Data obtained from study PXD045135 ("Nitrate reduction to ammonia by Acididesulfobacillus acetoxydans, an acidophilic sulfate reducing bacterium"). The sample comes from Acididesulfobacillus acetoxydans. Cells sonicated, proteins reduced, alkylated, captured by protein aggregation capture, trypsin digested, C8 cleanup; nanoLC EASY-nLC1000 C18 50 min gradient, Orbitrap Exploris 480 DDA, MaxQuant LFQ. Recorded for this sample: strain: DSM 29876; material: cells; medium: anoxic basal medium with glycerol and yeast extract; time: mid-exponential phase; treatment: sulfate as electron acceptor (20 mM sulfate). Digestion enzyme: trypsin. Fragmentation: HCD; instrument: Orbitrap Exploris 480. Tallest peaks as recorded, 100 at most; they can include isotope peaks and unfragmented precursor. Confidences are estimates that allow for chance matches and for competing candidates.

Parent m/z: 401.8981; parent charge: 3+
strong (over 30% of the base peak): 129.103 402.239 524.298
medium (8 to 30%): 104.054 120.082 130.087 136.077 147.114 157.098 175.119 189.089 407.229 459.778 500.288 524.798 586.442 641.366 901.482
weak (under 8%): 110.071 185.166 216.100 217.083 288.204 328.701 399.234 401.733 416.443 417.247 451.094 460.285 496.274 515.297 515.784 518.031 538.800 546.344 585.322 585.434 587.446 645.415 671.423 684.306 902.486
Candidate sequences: {"GVEIRELPYK": "90%"}
Modified residues: none; Chemical formula: C55H90N14O16; Theoretical neutral mass: 1202.6659 Da; Mass error: +5.4 ppm; Bonds covered: 4 of 9; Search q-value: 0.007; From protein: Probable glycine dehydrogenase (decarboxylating) subunit 1 (gcvPA, A0A8S0WHQ8); Organism: Acididesulfobacillus acetoxydans; Neutral mass: 1202.672 Da; Order taken from the database: G1-V2, I4-L7, P8-Y9
Identified fragments:
- a_2, 129.10
- y_1-NH3, 130.09
- Y immonium, 136.08
- y_1, 147.11
- b_2, 157.10
- b_7++, 399.23
- y_3, 407.23
- y_7++, 459.78
- y_8-H2O++, 515.30
- y_8-NH3++, 515.78
- y_8++, 524.30
- y_8++ isotope, 524.80